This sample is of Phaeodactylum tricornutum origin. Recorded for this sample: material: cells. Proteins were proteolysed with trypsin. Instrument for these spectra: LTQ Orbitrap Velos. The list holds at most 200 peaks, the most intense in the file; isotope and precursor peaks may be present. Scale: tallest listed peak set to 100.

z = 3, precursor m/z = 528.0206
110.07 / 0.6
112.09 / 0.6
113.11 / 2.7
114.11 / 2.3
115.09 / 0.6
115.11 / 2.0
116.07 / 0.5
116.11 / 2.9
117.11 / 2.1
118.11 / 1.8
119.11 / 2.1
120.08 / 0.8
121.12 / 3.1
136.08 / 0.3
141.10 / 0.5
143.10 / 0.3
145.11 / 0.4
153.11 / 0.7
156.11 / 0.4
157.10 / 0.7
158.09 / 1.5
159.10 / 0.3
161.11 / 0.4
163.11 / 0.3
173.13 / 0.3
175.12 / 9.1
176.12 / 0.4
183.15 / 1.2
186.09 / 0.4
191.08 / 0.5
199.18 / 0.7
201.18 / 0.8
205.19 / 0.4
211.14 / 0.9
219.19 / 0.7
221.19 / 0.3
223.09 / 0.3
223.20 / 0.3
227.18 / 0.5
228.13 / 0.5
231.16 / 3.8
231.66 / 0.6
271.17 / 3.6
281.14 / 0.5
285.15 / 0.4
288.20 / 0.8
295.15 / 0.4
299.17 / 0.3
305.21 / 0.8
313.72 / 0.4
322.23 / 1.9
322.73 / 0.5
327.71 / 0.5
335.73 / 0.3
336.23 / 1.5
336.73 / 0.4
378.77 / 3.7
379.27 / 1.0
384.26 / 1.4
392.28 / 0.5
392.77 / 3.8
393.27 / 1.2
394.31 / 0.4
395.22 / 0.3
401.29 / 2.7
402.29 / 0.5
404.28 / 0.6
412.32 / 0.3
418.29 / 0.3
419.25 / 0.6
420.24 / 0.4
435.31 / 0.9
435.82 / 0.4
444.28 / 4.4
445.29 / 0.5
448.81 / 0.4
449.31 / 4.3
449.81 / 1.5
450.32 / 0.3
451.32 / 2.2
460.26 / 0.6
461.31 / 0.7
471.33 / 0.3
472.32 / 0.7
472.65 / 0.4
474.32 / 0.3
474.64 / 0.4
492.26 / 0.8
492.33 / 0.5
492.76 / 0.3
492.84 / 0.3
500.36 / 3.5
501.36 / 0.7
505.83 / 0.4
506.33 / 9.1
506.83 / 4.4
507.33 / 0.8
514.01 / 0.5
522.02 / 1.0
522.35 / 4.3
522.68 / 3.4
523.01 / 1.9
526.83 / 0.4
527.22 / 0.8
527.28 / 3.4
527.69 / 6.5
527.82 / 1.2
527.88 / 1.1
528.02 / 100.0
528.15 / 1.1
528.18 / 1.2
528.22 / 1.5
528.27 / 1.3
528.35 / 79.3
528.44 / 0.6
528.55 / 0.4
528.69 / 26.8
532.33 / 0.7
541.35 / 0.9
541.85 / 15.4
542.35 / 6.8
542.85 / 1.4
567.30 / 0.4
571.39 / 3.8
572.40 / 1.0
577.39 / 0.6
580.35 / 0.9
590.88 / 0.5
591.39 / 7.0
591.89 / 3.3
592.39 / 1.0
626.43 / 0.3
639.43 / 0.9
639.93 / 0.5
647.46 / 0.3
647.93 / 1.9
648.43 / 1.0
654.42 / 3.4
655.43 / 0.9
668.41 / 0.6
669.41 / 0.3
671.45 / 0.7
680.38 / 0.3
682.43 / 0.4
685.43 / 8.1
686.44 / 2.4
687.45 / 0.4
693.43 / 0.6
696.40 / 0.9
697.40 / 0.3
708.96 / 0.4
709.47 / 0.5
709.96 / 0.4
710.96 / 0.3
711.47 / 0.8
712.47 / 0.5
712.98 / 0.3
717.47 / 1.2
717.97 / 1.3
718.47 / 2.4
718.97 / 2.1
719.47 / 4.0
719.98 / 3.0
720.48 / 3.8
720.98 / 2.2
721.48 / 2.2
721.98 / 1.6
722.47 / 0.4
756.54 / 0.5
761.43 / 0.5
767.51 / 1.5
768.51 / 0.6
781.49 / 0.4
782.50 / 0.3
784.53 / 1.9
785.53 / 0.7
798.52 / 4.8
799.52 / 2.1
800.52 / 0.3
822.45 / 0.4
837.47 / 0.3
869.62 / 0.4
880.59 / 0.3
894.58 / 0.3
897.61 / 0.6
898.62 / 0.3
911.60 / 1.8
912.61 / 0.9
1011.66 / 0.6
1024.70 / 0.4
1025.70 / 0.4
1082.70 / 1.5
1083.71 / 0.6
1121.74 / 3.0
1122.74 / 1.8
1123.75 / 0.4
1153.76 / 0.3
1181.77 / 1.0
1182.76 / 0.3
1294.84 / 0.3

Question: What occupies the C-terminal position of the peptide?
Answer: Arginine (R).

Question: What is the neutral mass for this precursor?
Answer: The m/z less the proton mass (1.00728), all multiplied by 3, is 1581.040 Da.

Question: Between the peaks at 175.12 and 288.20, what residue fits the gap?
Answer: The residue mass of leucine or isoleucine (L/I) is 113.08, which matches the gap of 113.08.

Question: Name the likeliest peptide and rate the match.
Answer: {"[iTRAQ8plex]-RPLLLNAVLLR": 0.99}

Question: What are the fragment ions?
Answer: imm. R-NH3 = 112.09 | reporter = 113.11 | reporter = 114.11 | reporter = 115.11 | reporter = 116.11 | reporter = 117.11 | reporter = 118.11 | reporter = 119.11 | reporter = 121.12 | y1-NH3 = 158.09 | y1 = 175.12 | y1 iso1 = 176.12 | internal-PL-CO = 183.15 | internal-NA = 186.09 | internal-LL-CO = 199.18 | internal-PL = 211.14 | internal-LL = 227.18 | internal-LN = 228.13 | b1(2+) = 231.16 | b1(2+) iso1 = 231.66 | y2-NH3 = 271.17 | internal-NAV = 285.15 | y2 = 288.20 | internal-LNA = 299.17 | b3-NH3(2+) = 327.71 | b3(2+) = 336.23 | b3(2+) iso1 = 336.73 | y3-NH3 = 384.26 | b4(2+) = 392.77 | b4(2+) iso1 = 393.27 | y3 = 401.29 | y3 iso1 = 402.29 | b5(2+) = 449.31 | b5(2+) iso1 = 449.81 | b5(2+) iso2 = 450.32 | b1 = 461.31 | y4 = 500.36 | y4 iso1 = 501.36 | b6(2+) = 506.33 | b6(2+) iso1 = 506.83 | b6(2+) iso2 = 507.33 | prec-H2O(3+) = 522.02 | prec-NH3(3+) = 522.35 | prec-NH3(3+) iso1 = 522.68 | prec-NH3(3+) iso2 = 523.01 | prec(3+) = 528.02 | b7(2+) = 541.85 | b7(2+) iso1 = 542.35 | b7(2+) iso2 = 542.85 | y5 = 571.39 | y5 iso1 = 572.40 | b8(2+) = 591.39 | b8(2+) iso1 = 591.89 | b8(2+) iso2 = 592.39 | b9(2+) = 647.93 | b9(2+) iso1 = 648.43 | b3-NH3 = 654.42 | b3-NH3 iso1 = 655.43 | y6-NH3 = 668.41 | b3 = 671.45 | y6 = 685.43 | y6 iso1 = 686.44 | a4 = 756.54 | b4-NH3 = 767.51 | b4-NH3 iso1 = 768.51 | y7-NH3 = 781.49 | y7-NH3 iso1 = 782.50 | b4 = 784.53 | b4 iso1 = 785.53 | y7 = 798.52 | y7 iso1 = 799.52 | y7 iso2 = 800.52 | a5 = 869.62 | b5-NH3 = 880.59 | y8-NH3 = 894.58 | b5 = 897.61 | b5 iso1 = 898.62 | y8 = 911.60 | y8 iso1 = 912.61 | b6 = 1011.66 | y9 = 1024.70 | y9 iso1 = 1025.70 | b7 = 1082.70 | b7 iso1 = 1083.71 | y10 = 1121.74 | y10 iso1 = 1122.74 | y10 iso2 = 1123.75 | b8 = 1181.77 | b8 iso1 = 1182.76 | b9 = 1294.84

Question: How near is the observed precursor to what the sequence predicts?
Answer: Theoretical m/z = 528.0205, thus error = +0.2 ppm.